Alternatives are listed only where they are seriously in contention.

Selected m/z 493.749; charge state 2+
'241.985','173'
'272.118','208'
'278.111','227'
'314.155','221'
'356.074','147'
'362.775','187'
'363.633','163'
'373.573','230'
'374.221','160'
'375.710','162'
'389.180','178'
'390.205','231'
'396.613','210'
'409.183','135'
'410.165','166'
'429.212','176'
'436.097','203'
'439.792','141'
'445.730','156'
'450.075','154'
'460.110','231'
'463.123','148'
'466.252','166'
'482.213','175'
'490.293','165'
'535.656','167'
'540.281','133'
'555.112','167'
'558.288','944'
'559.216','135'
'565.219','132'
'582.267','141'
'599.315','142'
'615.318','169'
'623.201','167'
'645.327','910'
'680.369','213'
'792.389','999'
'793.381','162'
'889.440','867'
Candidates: {"PPFSPATNR": 0.99}
PTMs: none | Chemical formula: C44H67N13O13 | Matched intensity: 45% | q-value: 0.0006 | Neutral mass: 985.483 Da | Cleavage: one end was not made by the enzyme
Ion assignments:
314.155  y6-H2O++
390.205  y3
429.212  b4
540.281  y5-H2O
558.288  y5
645.327  y6
792.389  y7
889.440  y8

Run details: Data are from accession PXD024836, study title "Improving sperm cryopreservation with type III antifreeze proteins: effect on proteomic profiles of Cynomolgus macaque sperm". Sample conditions: organism: Macaca fascicularis; material: sperm. Peptides were generated by digestion with trypsin. The data come from timsTOF Pro.